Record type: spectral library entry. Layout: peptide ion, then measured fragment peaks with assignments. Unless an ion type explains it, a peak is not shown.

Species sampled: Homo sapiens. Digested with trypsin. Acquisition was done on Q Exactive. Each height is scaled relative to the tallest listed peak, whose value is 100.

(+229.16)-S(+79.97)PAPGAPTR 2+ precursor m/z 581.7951
```
766.419/100 y8+
230.170/68 tag ion
598.330/59 y6+
175.119/43 y1+
356.192/42 y3-NH3+
397.168/28 b1+
532.806/28 precursor-H3PO4++
226.118/16 internal-APG
669.368/14 y7+
373.219/14 y3+
565.258/12 b3+
158.092/10 y1-NH3+
369.173/9 a1+
259.140/9 y2-NH3+
692.392/9 b6-H3PO4+
537.263/7 a3+
112.087/7 imm(R-NH3)
394.208/7 internal-PAPGA
719.331/7 b5+
299.668/7 y6++
621.358/7 b5-H3PO4+
323.171/6 internal-PAPG
444.258/6 y4+
```
Probability: 0.99

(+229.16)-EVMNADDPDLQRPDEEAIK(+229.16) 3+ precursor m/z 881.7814
```
230.170/100 tag ion
359.212/81 b1+
376.275/60 y1+
1004.453/50 b7+
458.280/46 b2+
820.443/39 y12++
1030.561/27 y7+
714.404/26 y10++
589.320/26 b3+
610.330/26 internal-PDLQR
331.217/26 a1+
703.361/25 b4+
213.087/25 internal-DP
889.425/24 b6+
818.482/21 y5+
560.396/18 y3+
430.286/17 a2+
489.359/14 y2+
1216.534/12 b9+
774.400/10 b5+
689.437/10 y4+
987.431/8 b7-NH3+
933.508/6 y6+
398.251/6 internal-LQR
675.369/5 a4+
345.156/5 internal-VMN
242.150/5 internal-LQ
561.329/5 a3+
326.171/5 internal-PDL
454.231/4 internal-PDLQ
246.090/4 internal-MN
```
Probability: 0.99

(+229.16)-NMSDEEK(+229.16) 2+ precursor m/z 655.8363
```
230.170/100 tag ion
677.311/45 b4+
344.212/45 b1+
376.275/28 y1+
634.360/27 y3+
475.252/14 b2+
505.317/14 y2+
447.257/14 a2+
806.353/14 b5+
316.218/13 a1+
935.394/12 b6+
836.419/12 y5+
562.285/8 b3+
967.455/8 y6+
749.386/8 y4+
616.350/7 y3-H2O+
907.402/5 a6+
660.283/4 b4-NH3+
534.290/4 a3+
647.323/4 precursor-NH3++
778.359/4 a5+
487.307/3 y2-H2O+
818.403/2 y5-H2O+
646.834/1 precursor-H2O++
334.105/1 internal-MSD
949.440/1 y6-H2O+
```
Probability: 0.99

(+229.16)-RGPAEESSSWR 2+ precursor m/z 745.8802
```
230.170/100 tag ion
159.091/65 imm(W)
175.119/60 y1+
737.366/35 precursor-NH3++
1105.486/32 y10+
386.270/23 b1+
1102.567/20 a9+
622.294/20 y5+
158.092/19 y1-NH3+
751.335/16 y6+
723.396/16 b5-NH3+
1048.470/15 y9+
344.171/12 y2-NH3+
426.264/12 b2-NH3+
841.471/11 a6+
594.357/11 b4-NH3+
112.087/10 imm(R-NH3)
740.421/10 b5+
1112.551/10 b9-H2O+
852.440/9 b6-NH3+
869.469/8 b6+
361.197/7 y2+
1087.480/7 y10-H2O+
736.874/7 precursor-H2O++
1130.560/6 b9+
1026.506/6 b8-NH3+
435.237/6 b6++
```
Probability: 0.99